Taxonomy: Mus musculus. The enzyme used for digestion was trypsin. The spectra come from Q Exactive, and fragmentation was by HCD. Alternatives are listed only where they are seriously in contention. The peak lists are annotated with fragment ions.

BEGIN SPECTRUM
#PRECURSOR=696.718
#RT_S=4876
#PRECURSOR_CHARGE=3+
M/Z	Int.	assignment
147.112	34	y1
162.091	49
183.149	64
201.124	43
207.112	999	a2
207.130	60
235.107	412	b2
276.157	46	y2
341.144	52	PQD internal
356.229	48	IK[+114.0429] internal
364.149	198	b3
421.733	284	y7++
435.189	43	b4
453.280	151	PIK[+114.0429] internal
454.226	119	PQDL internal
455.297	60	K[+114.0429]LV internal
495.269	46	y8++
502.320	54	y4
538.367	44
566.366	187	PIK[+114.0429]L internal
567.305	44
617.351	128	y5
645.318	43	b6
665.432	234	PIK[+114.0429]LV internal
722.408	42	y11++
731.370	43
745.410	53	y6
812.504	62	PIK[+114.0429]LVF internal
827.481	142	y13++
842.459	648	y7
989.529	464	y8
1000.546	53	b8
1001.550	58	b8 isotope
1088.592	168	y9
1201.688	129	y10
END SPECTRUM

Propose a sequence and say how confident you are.
  SFEAPIK[+114.0429]LVFPQDLLEK 99%

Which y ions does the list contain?
y1, y2, y4, y5, y6, y7, y8, y9, y10, y11 and y13.